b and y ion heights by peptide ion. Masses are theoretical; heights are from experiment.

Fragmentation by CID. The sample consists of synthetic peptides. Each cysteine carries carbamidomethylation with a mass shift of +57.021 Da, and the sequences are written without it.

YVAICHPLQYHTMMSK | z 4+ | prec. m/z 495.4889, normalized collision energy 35
mz=572.94; abundance=100; assignment=y14+++,
mz=263.14; abundance=7; assignment=b2+,
mz=605.96; abundance=7; assignment=y15+++,
mz=549.26; abundance=5; assignment=y13+++,
mz=511.57; abundance=3; assignment=y12+++,
mz=618.30; abundance=2; assignment=y10++,
mz=412.54; abundance=1; assignment=y10+++,
mz=607.29; abundance=1; assignment=b5+,
mz=334.18; abundance=1; assignment=b3+,
mz=597.27; abundance=1; assignment=y5+,
mz=447.26; abundance=1; assignment=b4+,
mz=461.56; abundance=1; assignment=b11+++,
mz=458.22; abundance=1; assignment=y11+++,
mz=611.61; abundance=1; assignment=b15+++,
mz=367.67; abundance=1; assignment=y6++,
mz=744.35; abundance=1; assignment=b6+,
mz=449.20; abundance=1; assignment=y7++,
mz=513.23; abundance=1; assignment=y8++,
mz=147.11; abundance=1; assignment=y1+,
mz=365.19; abundance=1; assignment=y3+,
mz=372.68; abundance=1; assignment=b6++,
mz=742.36; abundance=1; assignment=b12++,
mz=734.33; abundance=1; assignment=y6+,
mz=582.60; abundance=1; assignment=b14+++,
mz=897.40; abundance=1; assignment=y7+,
mz=569.77; abundance=1; assignment=y9++,
mz=538.92; abundance=1; assignment=b13+++,
mz=299.14; abundance=1; assignment=y5++,
mz=858.90; abundance=1; assignment=y14++,
mz=380.18; abundance=1; assignment=y9+++,
mz=183.10; abundance=1; assignment=y3++,
mz=1025.45; abundance=1; assignment=y8+

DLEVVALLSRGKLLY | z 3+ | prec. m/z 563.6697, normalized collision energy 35
mz=666.42; abundance=100; assignment=y12++,
mz=229.12; abundance=31; assignment=b2+,
mz=358.16; abundance=29; assignment=b3+,
mz=457.23; abundance=25; assignment=b4+,
mz=531.84; abundance=20; assignment=y9++,
mz=593.37; abundance=17; assignment=y5+,
mz=418.75; abundance=17; assignment=y7++,
mz=754.46; abundance=9; assignment=b14++,
mz=853.50; abundance=7; assignment=b8+,
mz=548.82; abundance=6; assignment=b10++,
mz=567.36; abundance=6; assignment=y10++,
mz=627.33; abundance=5; assignment=b6+,
mz=740.42; abundance=4; assignment=b7+,
mz=375.24; abundance=4; assignment=y6++,
mz=536.34; abundance=3; assignment=y4+,
mz=940.53; abundance=2; assignment=b9+,
mz=616.89; abundance=2; assignment=y11++,
mz=182.08; abundance=2; assignment=y1+,
mz=836.50; abundance=1; assignment=y7+,
mz=408.25; abundance=1; assignment=y3+,
mz=949.58; abundance=1; assignment=y8+,
mz=641.38; abundance=1; assignment=b12++,
mz=295.17; abundance=1; assignment=y2+,
mz=697.92; abundance=1; assignment=b13++,
mz=787.49; abundance=1; assignment=y14++,
mz=577.33; abundance=1; assignment=b11++,
mz=556.30; abundance=1; assignment=b5+,
mz=1096.64; abundance=1; assignment=b10+,
mz=1153.66; abundance=1; assignment=b11+,
mz=749.47; abundance=1; assignment=y6+,
mz=297.19; abundance=1; assignment=y5++,
mz=1062.67; abundance=1; assignment=y9+,
mz=1133.70; abundance=1; assignment=y10+,
mz=1232.77; abundance=1; assignment=y11+

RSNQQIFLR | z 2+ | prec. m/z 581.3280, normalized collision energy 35
mz=987.54; abundance=100; assignment=b8+,
mz=727.38; abundance=79; assignment=b6+,
mz=874.45; abundance=74; assignment=b7+,
mz=1005.55; abundance=64; assignment=y8+,
mz=614.30; abundance=41; assignment=b5+,
mz=175.12; abundance=31; assignment=y1+,
mz=918.52; abundance=24; assignment=y7+,
mz=435.27; abundance=16; assignment=y3+,
mz=548.36; abundance=15; assignment=y4+,
mz=486.24; abundance=14; assignment=b4+,
mz=676.41; abundance=11; assignment=y5+,
mz=804.47; abundance=11; assignment=y6+,
mz=364.20; abundance=10; assignment=b6++,
mz=358.18; abundance=9; assignment=b3+,
mz=288.20; abundance=8; assignment=y2+,
mz=307.65; abundance=8; assignment=b5++,
mz=243.62; abundance=5; assignment=b4++,
mz=503.28; abundance=4; assignment=y8++,
mz=437.73; abundance=4; assignment=b7++,
mz=244.14; abundance=3; assignment=b2+,
mz=494.27; abundance=2; assignment=b8++,
mz=338.71; abundance=1; assignment=y5++,
mz=459.76; abundance=1; assignment=y7++,
mz=402.74; abundance=1; assignment=y6++

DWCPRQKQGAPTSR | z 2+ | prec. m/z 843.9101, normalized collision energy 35
mz=786.40; abundance=100; assignment=y13++,
mz=613.34; abundance=3; assignment=y11++,
mz=756.85; abundance=3; assignment=b13++,
mz=1227.57; abundance=2; assignment=b10+,
mz=972.52; abundance=2; assignment=y9+,
mz=460.25; abundance=2; assignment=y4+,
mz=693.36; abundance=2; assignment=y12++,
mz=716.37; abundance=2; assignment=y7+,
mz=588.31; abundance=1; assignment=y6+,
mz=715.30; abundance=1; assignment=b5+,
mz=1128.62; abundance=1; assignment=y10+,
mz=971.45; abundance=1; assignment=b7+,
mz=1512.70; abundance=1; assignment=b13+,
mz=1099.51; abundance=1; assignment=b8+,
mz=531.29; abundance=1; assignment=y5+,
mz=462.14; abundance=1; assignment=b3+,
mz=614.29; abundance=1; assignment=b10++,
mz=713.34; abundance=1; assignment=b12++,
mz=559.20; abundance=1; assignment=b4+,
mz=1156.53; abundance=1; assignment=b9+,
mz=302.11; abundance=1; assignment=b2+,
mz=262.15; abundance=1; assignment=y2+,
mz=1225.68; abundance=1; assignment=y11+,
mz=550.26; abundance=1; assignment=b8++,
mz=486.23; abundance=1; assignment=b7++,
mz=422.74; abundance=1; assignment=y8++,
mz=1425.67; abundance=1; assignment=b12+,
mz=1324.62; abundance=1; assignment=b11+,
mz=844.46; abundance=1; assignment=y8+,
mz=1385.71; abundance=1; assignment=y12+,
mz=363.20; abundance=1; assignment=y3+

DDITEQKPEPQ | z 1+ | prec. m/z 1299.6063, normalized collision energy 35
mz=1056.48; abundance=100; assignment=b9+,
mz=1069.55; abundance=71; assignment=y9+,
mz=1184.58; abundance=49; assignment=y10+,
mz=702.29; abundance=36; assignment=b6+,
mz=598.32; abundance=22; assignment=y5+,
mz=726.38; abundance=22; assignment=y6+,
mz=574.24; abundance=14; assignment=b5+,
mz=830.39; abundance=14; assignment=b7+,
mz=956.47; abundance=12; assignment=y8+,
mz=470.22; abundance=12; assignment=y4+,
mz=1153.54; abundance=10; assignment=b10+,
mz=927.44; abundance=9; assignment=b8+,
mz=445.19; abundance=9; assignment=b4+,
mz=855.42; abundance=5; assignment=y7+,
mz=373.17; abundance=1; assignment=y3+

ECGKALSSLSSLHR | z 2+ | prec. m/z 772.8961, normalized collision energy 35
mz=708.37; abundance=100; assignment=y13++,
mz=886.47; abundance=94; assignment=y8+,
mz=1070.60; abundance=73; assignment=y10+,
mz=599.33; abundance=67; assignment=y5+,
mz=999.56; abundance=66; assignment=y9+,
mz=799.44; abundance=49; assignment=y7+,
mz=712.41; abundance=45; assignment=y6+,
mz=659.32; abundance=35; assignment=b6+,
mz=628.36; abundance=32; assignment=y12++,
mz=746.35; abundance=26; assignment=b7+,
mz=512.29; abundance=25; assignment=y4+,
mz=1370.67; abundance=25; assignment=b13+,
mz=546.23; abundance=18; assignment=b5+,
mz=617.31; abundance=16; assignment=b12++,
mz=425.26; abundance=16; assignment=y3+,
mz=400.22; abundance=12; assignment=y7++,
mz=946.47; abundance=12; assignment=b9+,
mz=1255.71; abundance=11; assignment=y12+,
mz=417.19; abundance=11; assignment=b8++,
mz=312.18; abundance=11; assignment=y2+,
mz=517.25; abundance=10; assignment=b10++,
mz=475.20; abundance=10; assignment=b4+,
mz=1415.74; abundance=8; assignment=y13+,
mz=347.10; abundance=8; assignment=b3+,
mz=473.74; abundance=7; assignment=b9++,
mz=1120.53; abundance=6; assignment=b11+,
mz=833.38; abundance=6; assignment=b8+,
mz=500.28; abundance=6; assignment=y9++,
mz=1033.50; abundance=4; assignment=b10+,
mz=1233.61; abundance=4; assignment=b12+,
mz=290.08; abundance=3; assignment=b2+,
mz=1198.69; abundance=2; assignment=y11+

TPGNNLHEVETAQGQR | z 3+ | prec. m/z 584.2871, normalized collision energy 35
mz=776.88; abundance=100; assignment=y14++,
mz=432.20; abundance=67; assignment=b8++,
mz=789.38; abundance=62; assignment=y7+,
mz=660.34; abundance=54; assignment=y6+,
mz=488.26; abundance=45; assignment=y4+,
mz=546.26; abundance=35; assignment=b10++,
mz=559.29; abundance=35; assignment=y5+,
mz=360.20; abundance=31; assignment=y3+,
mz=481.74; abundance=29; assignment=b9++,
mz=825.40; abundance=24; assignment=y15++,
mz=888.45; abundance=24; assignment=y8+,
mz=696.33; abundance=19; assignment=b13++,
mz=596.78; abundance=17; assignment=b11++,
mz=597.30; abundance=17; assignment=b6+,
mz=367.68; abundance=16; assignment=b7++,
mz=632.30; abundance=13; assignment=b12++,
mz=748.37; abundance=13; assignment=y13++,
mz=1017.50; abundance=11; assignment=y9+,
mz=734.36; abundance=9; assignment=b7+,
mz=691.34; abundance=7; assignment=y12++,
mz=863.40; abundance=6; assignment=b8+,
mz=634.32; abundance=6; assignment=y11++,
mz=199.11; abundance=5; assignment=b2+,
mz=577.78; abundance=5; assignment=y10++,
mz=962.47; abundance=4; assignment=b9+,
mz=303.18; abundance=4; assignment=y2+,
mz=1091.51; abundance=4; assignment=b10+,
mz=724.84; abundance=3; assignment=b14++,
mz=330.67; abundance=3; assignment=y6++,
mz=370.17; abundance=2; assignment=b4+,
mz=509.25; abundance=2; assignment=y9++,
mz=484.22; abundance=2; assignment=b5+,
mz=175.12; abundance=2; assignment=y1+,
mz=256.13; abundance=1; assignment=b3+,
mz=444.73; abundance=1; assignment=y8++,
mz=1154.55; abundance=1; assignment=y10+,
mz=280.15; abundance=1; assignment=y5++,
mz=1263.60; abundance=1; assignment=b12+,
mz=395.20; abundance=1; assignment=y7++,
mz=244.63; abundance=1; assignment=y4++,
mz=1192.56; abundance=1; assignment=b11+,
mz=1267.64; abundance=1; assignment=y11+

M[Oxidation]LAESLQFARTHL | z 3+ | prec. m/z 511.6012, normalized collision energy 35
mz=636.84; abundance=100; assignment=y11++,
mz=601.32; abundance=54; assignment=y10++,
mz=536.80; abundance=23; assignment=y9++,
mz=493.28; abundance=22; assignment=y8++,
mz=261.13; abundance=12; assignment=b2+,
mz=693.38; abundance=10; assignment=y12++,
mz=332.16; abundance=8; assignment=b3+,
mz=701.35; abundance=5; assignment=b12++,
mz=744.42; abundance=5; assignment=y6+,
mz=436.74; abundance=5; assignment=y7++,
mz=372.71; abundance=4; assignment=y6++,
mz=597.35; abundance=4; assignment=y5+,
mz=661.32; abundance=3; assignment=b6+,
mz=526.31; abundance=2; assignment=y4+,
mz=548.24; abundance=2; assignment=b5+,
mz=461.21; abundance=2; assignment=b4+,
mz=872.47; abundance=1; assignment=y7+,
mz=789.38; abundance=1; assignment=b7+,
mz=269.16; abundance=1; assignment=y2+,
mz=632.82; abundance=1; assignment=b11++,
mz=299.18; abundance=1; assignment=y5++,
mz=370.21; abundance=1; assignment=y3+,
mz=582.30; abundance=1; assignment=b10++,
mz=936.45; abundance=1; assignment=b8+,
mz=1264.64; abundance=1; assignment=b11+,
mz=985.56; abundance=1; assignment=y8+,
mz=1072.59; abundance=1; assignment=y9+,
mz=1163.59; abundance=1; assignment=b10+,
mz=1007.49; abundance=1; assignment=b9+,
mz=1201.63; abundance=1; assignment=y10+

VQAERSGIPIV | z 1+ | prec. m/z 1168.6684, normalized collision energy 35
mz=1069.60; abundance=100; assignment=y10+,
mz=741.46; abundance=33; assignment=y7+,
mz=1051.59; abundance=19; assignment=b10+,
mz=841.45; abundance=18; assignment=b8+,
mz=584.32; abundance=9; assignment=b5+,
mz=728.37; abundance=8; assignment=b7+,
mz=941.54; abundance=5; assignment=y9+,
mz=671.35; abundance=3; assignment=b6+,
mz=938.51; abundance=2; assignment=b9+,
mz=870.50; abundance=2; assignment=y8+,
mz=428.21; abundance=1; assignment=b4+,
mz=585.36; abundance=1; assignment=y6+,
mz=498.33; abundance=1; assignment=y5+,
mz=441.31; abundance=1; assignment=y4+,
mz=328.22; abundance=1; assignment=y3+

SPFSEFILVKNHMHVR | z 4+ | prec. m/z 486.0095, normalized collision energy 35
mz=586.32; abundance=100; assignment=y14+++,
mz=537.29; abundance=34; assignment=y13+++,
mz=467.25; abundance=29; assignment=b12+++,
mz=567.32; abundance=18; assignment=y9++,
mz=465.27; abundance=10; assignment=y11+++,
mz=623.86; abundance=9; assignment=y10++,
mz=510.78; abundance=8; assignment=y8++,
mz=510.93; abundance=8; assignment=b13+++,
mz=411.25; abundance=7; assignment=y3+,
mz=700.37; abundance=7; assignment=b12++,
mz=508.28; abundance=7; assignment=y12+++,
mz=697.40; abundance=6; assignment=y11++,
mz=461.25; abundance=6; assignment=y7++,
mz=378.55; abundance=6; assignment=y9+++,
mz=185.09; abundance=5; assignment=b2+,
mz=618.67; abundance=5; assignment=y15+++,
mz=695.30; abundance=4; assignment=b6+,
mz=761.92; abundance=4; assignment=y12++,
mz=271.65; abundance=3; assignment=y4++,
mz=397.20; abundance=3; assignment=y6++,
mz=679.35; abundance=3; assignment=y5+,
mz=419.19; abundance=3; assignment=b4+,
mz=574.82; abundance=3; assignment=b10++,
mz=808.39; abundance=2; assignment=b7+,
mz=416.24; abundance=2; assignment=y10+++,
mz=805.44; abundance=2; assignment=y13++,
mz=542.29; abundance=2; assignment=y4+,
mz=556.62; abundance=2; assignment=b14+++,
mz=332.16; abundance=2; assignment=b3+,
mz=340.18; abundance=2; assignment=y5++,
mz=340.86; abundance=2; assignment=y8+++,
mz=548.24; abundance=2; assignment=b5+,
mz=175.12; abundance=2; assignment=y1+,
mz=227.12; abundance=2; assignment=y5+++,
mz=631.84; abundance=1; assignment=b11++,
mz=274.19; abundance=1; assignment=y2+,
mz=793.39; abundance=1; assignment=y6+,
mz=206.13; abundance=1; assignment=y3++,
mz=921.47; abundance=1; assignment=b8+,
mz=921.48; abundance=1; assignment=y7+,
mz=307.83; abundance=1; assignment=y7+++,
mz=1020.54; abundance=1; assignment=b9+,
mz=1020.55; abundance=1; assignment=y8+,
mz=878.97; abundance=1; assignment=y14++,
mz=834.42; abundance=1; assignment=b14++,
mz=265.13; abundance=1; assignment=y6+++

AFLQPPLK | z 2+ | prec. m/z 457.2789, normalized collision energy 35
mz=695.45; abundance=100; assignment=y6+,
mz=219.11; abundance=65; assignment=b2+,
mz=348.23; abundance=50; assignment=y6++,
mz=582.36; abundance=50; assignment=y5+,
mz=332.20; abundance=40; assignment=b3+,
mz=357.25; abundance=14; assignment=y3+,
mz=421.76; abundance=9; assignment=y7++,
mz=557.31; abundance=8; assignment=b5+,
mz=767.45; abundance=5; assignment=b7+,
mz=147.11; abundance=3; assignment=y1+,
mz=260.20; abundance=3; assignment=y2+,
mz=654.36; abundance=1; assignment=b6+,
mz=842.51; abundance=1; assignment=y7+,
mz=291.68; abundance=1; assignment=y5++,
mz=454.30; abundance=1; assignment=y4+,
mz=460.26; abundance=1; assignment=b4+

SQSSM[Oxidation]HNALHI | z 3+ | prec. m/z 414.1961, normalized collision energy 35
mz=513.25; abundance=100; assignment=y9++,
mz=216.10; abundance=19; assignment=b2+,
mz=469.73; abundance=10; assignment=y8++,
mz=555.24; abundance=6; assignment=b10++,
mz=382.24; abundance=3; assignment=y3+,
mz=394.65; abundance=3; assignment=b7++,
mz=303.13; abundance=2; assignment=b3+,
mz=269.16; abundance=2; assignment=y2+,
mz=132.10; abundance=2; assignment=y1+,
mz=352.70; abundance=2; assignment=y6++,
mz=426.21; abundance=2; assignment=y7++,
mz=567.32; abundance=2; assignment=y5+,
mz=453.28; abundance=2; assignment=y4+,
mz=577.27; abundance=1; assignment=y10++,
mz=704.38; abundance=1; assignment=y6+,
mz=430.17; abundance=1; assignment=b8++,
mz=486.71; abundance=1; assignment=b9++,
mz=284.17; abundance=1; assignment=y5++,
mz=227.14; abundance=1; assignment=y4++,
mz=972.42; abundance=1; assignment=b9+,
mz=674.26; abundance=1; assignment=b6+,
mz=191.63; abundance=1; assignment=y3++,
mz=938.45; abundance=1; assignment=y8+,
mz=859.34; abundance=1; assignment=b8+

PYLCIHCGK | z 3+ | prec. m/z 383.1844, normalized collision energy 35
mz=444.21; abundance=100; assignment=y7++,
mz=525.75; abundance=100; assignment=y8++,
mz=501.22; abundance=24; assignment=b8++,
mz=501.22; abundance=24; assignment=y4+,
mz=364.16; abundance=17; assignment=y3+,
mz=614.31; abundance=15; assignment=y5+,
mz=774.34; abundance=14; assignment=y6+,
mz=261.12; abundance=13; assignment=b2+,
mz=534.24; abundance=8; assignment=b4+,
mz=387.67; abundance=6; assignment=y6++,
mz=251.12; abundance=6; assignment=y4++,
mz=392.69; abundance=3; assignment=b6++,
mz=647.32; abundance=3; assignment=b5+,
mz=204.13; abundance=2; assignment=y2+,
mz=472.71; abundance=2; assignment=b7++,
mz=307.66; abundance=2; assignment=y5++,
mz=147.11; abundance=2; assignment=y1+,
mz=784.38; abundance=1; assignment=b6+,
mz=887.42; abundance=1; assignment=y7+,
mz=182.59; abundance=1; assignment=y3++